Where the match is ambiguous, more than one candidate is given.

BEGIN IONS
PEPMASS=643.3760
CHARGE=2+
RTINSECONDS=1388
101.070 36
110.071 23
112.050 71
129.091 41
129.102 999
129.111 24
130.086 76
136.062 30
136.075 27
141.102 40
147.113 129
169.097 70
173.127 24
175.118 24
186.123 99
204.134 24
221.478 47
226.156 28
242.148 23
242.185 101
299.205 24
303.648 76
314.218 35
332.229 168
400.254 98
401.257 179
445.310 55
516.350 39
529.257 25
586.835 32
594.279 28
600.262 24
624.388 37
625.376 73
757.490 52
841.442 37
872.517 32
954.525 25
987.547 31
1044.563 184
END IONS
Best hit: LKGDDLQAIK[Carbamidomethyl]K - favoured, 75%
Neutral mass: 1284.737 Da
Assignments: 129.102 y1-H2O; 1044.563 y9; 332.229 y2; 147.113 y1; 242.185 b2; 130.086 y1-NH3; 445.310 y3; 757.490 y6; 516.350 y4; 841.442 b8; 101.070 Imm-Q; 314.218 y2-H2O; 586.835 y10++; 872.517 y7; 987.547 y8; 529.257 b5; 954.525 b9; 299.205 b3

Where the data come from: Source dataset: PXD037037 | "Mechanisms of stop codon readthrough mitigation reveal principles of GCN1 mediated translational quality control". Organisms in this study: Caenorhabditis elegans and Homo sapiens. Protease used: trypsin. Precursors were fragmented using HCD; instrument: Q Exactive HF.